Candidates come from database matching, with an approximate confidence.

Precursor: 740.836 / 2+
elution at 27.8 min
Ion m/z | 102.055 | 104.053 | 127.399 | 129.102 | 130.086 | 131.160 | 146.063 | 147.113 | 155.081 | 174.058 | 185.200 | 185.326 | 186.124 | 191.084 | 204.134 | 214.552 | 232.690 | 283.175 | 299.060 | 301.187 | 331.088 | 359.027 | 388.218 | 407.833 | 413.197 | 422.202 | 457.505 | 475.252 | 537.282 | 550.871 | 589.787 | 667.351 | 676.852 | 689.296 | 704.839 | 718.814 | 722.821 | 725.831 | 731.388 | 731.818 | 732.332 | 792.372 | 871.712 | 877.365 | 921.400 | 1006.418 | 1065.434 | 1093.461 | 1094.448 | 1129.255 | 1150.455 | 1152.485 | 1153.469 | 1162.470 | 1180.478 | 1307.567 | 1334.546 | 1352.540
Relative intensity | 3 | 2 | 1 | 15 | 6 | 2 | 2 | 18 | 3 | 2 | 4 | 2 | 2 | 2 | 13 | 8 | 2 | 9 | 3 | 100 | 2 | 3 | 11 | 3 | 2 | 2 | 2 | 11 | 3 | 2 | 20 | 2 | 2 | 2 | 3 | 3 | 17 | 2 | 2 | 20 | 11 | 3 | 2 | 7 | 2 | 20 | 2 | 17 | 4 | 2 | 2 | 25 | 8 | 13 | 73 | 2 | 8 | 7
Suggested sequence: [+42.0106]-METRESTESSPGK (near certain)
Modifications: acetylation on the N-terminus | Elemental formula: C58H97N17O26S | Monoisotopic mass: 1479.6511 Da | Taxon: Mus musculus | Measured neutral mass: 1479.657 Da
Peak labels: {"301.187": "y3", "1180.478": "b10", "1152.485": "a10", "731.818": "p-H2O++", "1006.418": "b8", "589.787": "y11++", "147.113": "y1", "1093.461": "b9", "129.102": "y1-H2O", "204.134": "y2", "1162.470": "b10-H2O", "475.252": "y5", "388.218": "y4", "283.175": "y3-H2O", "1334.546": "b12", "877.365": "b7", "130.086": "y1-NH3", "102.055": "Imm-E", "155.081": "internal PG", "792.372": "y8", "174.058": "b1", "689.296": "b5", "146.063": "a1", "186.124": "y2-H2O", "104.053": "Imm-M"}

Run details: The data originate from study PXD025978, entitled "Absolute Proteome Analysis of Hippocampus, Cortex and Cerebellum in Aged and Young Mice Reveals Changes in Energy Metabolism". Source organism: Mus musculus. The sample: strain: C57BL/10J; extract: SDS lysate, MED FASP LysC and trypsin digest. Cleaved with trypsin. Instrument and fragmentation method: Q Exactive HF, HCD.